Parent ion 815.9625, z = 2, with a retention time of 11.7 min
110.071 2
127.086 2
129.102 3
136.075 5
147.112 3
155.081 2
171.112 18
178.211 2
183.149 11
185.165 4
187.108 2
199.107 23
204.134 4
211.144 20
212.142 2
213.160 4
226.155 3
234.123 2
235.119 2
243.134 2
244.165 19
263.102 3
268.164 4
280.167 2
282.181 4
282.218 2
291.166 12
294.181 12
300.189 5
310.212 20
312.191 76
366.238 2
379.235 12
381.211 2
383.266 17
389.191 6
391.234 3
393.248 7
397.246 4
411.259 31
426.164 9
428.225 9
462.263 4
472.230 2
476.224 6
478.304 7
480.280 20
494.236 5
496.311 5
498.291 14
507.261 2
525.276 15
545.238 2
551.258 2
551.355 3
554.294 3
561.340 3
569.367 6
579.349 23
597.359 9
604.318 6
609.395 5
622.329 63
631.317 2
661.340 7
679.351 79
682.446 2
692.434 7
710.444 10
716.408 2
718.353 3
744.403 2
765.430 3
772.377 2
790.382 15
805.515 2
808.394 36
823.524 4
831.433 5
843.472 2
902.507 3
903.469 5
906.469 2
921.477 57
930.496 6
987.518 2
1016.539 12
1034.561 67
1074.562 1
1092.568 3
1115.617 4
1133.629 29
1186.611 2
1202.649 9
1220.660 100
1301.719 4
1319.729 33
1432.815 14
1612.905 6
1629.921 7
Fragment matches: y12 (1220.660); y7 (679.351); b3 (312.191); y10 (1034.561); y6 (622.329); y9 (921.477); y8 (808.394); y13 (1319.729); b4 (411.259); y11 (1133.629); b2 (199.107); b6-H2O (579.349); b5-H2O (480.280); PLV internal (310.212); PL internal (211.144); a2 (171.112); a4 (383.266); y8-H2O (790.382); y5 (525.276); y14 (1432.815); b5 (498.291); b3-H2O (294.181); y3 (291.166); PL-CO internal (183.149); b7 (710.444); y4 (428.225); y12-H2O (1202.649); b6 (597.359); y7-H2O (661.340); b4-H2O (393.248); b7-H2O (692.434); y6-H2O (604.318); GPPH internal (389.191); PPHSG internal (476.224); a6 (569.367); PLVSVL internal (609.395); PLVSV internal (496.311); y9-H2O (903.469); LVS internal (300.189); y11-H2O (1115.617); PLVS internal (397.246); LV-CO internal (185.165); LV internal (213.160); LVS-H2O internal (282.181); b8 (823.524); y13-H2O (1301.719); y2 (204.134); y1 (147.112); y1-H2O (129.102); y15++ (765.430); b8-H2O (805.515); y2-NH3 (187.108); a7 (682.446); immonium H (110.071); PH internal (235.119); GP internal (155.081); GP-CO internal (127.086); LE internal (243.134)
Candidate sequences: {"TPLVSVLLEGPPHSGK": "99%"}
PTMs: none | Chemical formula: C74H123N19O22 | Calculated mass: 1629.9090 Da | Precursor error: +0.9 ppm | Matched intensity: 85%

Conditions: Digested with trypsin. Acquisition was done on Orbitrap Fusion Lumos.